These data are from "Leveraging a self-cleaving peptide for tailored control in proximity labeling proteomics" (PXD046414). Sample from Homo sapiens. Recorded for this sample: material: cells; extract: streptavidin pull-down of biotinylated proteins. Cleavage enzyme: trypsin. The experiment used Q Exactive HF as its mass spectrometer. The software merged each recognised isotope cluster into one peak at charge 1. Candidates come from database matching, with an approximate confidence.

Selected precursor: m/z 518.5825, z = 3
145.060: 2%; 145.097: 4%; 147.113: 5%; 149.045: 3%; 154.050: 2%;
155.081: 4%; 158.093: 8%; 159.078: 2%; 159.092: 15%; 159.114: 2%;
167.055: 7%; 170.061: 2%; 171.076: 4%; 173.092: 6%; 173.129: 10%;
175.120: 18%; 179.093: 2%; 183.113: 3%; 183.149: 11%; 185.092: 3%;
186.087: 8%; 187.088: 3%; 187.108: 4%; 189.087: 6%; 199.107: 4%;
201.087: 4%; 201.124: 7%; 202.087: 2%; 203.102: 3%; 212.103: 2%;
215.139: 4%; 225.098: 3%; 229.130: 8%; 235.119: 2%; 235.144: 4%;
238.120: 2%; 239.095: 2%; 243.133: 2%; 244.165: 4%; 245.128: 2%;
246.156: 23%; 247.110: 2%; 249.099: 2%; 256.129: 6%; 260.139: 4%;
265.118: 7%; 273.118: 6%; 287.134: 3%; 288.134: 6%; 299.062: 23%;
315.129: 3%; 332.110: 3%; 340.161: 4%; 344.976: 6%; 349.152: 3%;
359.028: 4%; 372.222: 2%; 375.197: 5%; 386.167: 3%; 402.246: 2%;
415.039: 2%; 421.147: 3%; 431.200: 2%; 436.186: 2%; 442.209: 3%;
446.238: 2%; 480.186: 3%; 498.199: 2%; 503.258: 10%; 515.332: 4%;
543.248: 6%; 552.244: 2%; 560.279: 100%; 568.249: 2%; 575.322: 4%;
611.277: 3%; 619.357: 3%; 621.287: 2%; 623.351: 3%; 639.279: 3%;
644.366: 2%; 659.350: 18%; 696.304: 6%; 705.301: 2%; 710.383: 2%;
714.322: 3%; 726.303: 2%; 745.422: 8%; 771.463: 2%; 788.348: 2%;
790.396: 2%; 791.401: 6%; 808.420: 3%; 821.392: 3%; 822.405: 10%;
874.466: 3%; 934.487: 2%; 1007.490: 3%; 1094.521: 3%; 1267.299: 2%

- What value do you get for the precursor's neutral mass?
  The value is 1552.726 Da, the product of (m/z − 1.00728) and 3.

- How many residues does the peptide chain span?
  Its length is 15 residues.

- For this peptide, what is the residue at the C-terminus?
  Arginine (R).

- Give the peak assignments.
  560.279 y6; 246.156 y2; 659.350 y7; 175.120 y1; 159.092 imm(W); 503.258 y5; 822.405 y8; 158.093 y1-NH3; 186.087 int GQ; 229.130 y2-NH3; 288.134 int TW; 273.118 int SGQ; 256.129 b3-H2O; 543.248 y6-NH3; 173.092 b2; 375.197 y3; 260.139 int TW-CO; 145.097 a2; 155.081 b2-H2O; 201.087 int AE; 315.129 int GGAE; 1007.490 y10; 714.322 b7-H2O; 203.102 int TT; 185.092 int TT-H2O; 442.209 b4-H2O; 349.152 int GQY; 187.088 int GQ isotope; 1094.521 y11; 436.186 int SGQY; 446.238 y4; 145.060 int SG

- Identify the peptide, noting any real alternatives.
  ATTWSGQYVGGAEAR - almost certain, 99%